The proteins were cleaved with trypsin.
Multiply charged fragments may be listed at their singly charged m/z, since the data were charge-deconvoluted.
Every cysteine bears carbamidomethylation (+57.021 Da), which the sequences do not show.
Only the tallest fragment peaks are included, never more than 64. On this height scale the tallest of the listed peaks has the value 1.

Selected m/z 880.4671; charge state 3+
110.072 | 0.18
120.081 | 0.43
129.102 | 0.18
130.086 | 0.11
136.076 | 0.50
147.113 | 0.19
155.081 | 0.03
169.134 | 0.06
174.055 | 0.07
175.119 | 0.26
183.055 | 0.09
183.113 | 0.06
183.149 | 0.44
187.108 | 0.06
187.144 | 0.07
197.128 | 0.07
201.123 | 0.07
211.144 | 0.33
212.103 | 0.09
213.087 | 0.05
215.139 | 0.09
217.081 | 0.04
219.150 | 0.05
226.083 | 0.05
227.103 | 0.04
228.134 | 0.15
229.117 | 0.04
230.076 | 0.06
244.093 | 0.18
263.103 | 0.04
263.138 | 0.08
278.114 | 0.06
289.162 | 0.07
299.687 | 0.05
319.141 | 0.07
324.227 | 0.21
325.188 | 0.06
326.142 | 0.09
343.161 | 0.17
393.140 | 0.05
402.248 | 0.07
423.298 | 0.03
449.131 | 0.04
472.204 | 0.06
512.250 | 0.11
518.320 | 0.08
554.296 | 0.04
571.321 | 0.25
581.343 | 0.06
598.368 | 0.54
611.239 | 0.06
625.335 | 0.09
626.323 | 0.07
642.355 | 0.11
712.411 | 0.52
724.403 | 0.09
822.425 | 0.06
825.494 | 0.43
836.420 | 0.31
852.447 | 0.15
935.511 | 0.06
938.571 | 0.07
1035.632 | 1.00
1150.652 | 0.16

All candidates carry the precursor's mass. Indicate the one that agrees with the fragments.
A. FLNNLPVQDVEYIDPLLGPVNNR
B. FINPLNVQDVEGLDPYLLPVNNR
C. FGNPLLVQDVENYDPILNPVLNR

Option C. Matched b and y ions per candidate: 2 for A, 4 for B and 13 for C.

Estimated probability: 0.99
Peak labels: 1035.632 [y_9] | 598.368 [y_5] | 712.411 [y_6] | 136.076 [Y immonium] | 183.149 [int. PL-CO] | 825.494 [y_7] | 120.081 [F immonium] | 211.144 [int. PL] | 175.119 [y_1] | 324.227 [int. PLL] | 244.093 [int. QD] | 343.161 [int. VQD] | 1150.652 [y_10] | 228.134 [int. VQ] | 642.355 [b_6] | 512.250 [b_5-NH3] | 724.403 [b_7-NH3] | 212.103 [int. NP] | 625.335 [b_6-NH3] | 518.320 [y_9++] | 319.141 [b_3] | 938.571 [y_8] | 201.123 [int. VE-CO] | 402.248 [y_3] | 197.128 [int. PV] | 289.162 [y_2] | 169.134 [int. PV-CO] | 472.204 [int. QDVE] | 278.114 [int. NY] | 581.343 [y_5-NH3] | 325.188 [int. NPL] | 299.687 [y_5++] | 213.087 [int. DP] | 393.140 [int. NYD] | 229.117 [int. VE] | 423.298 [int. PLLV]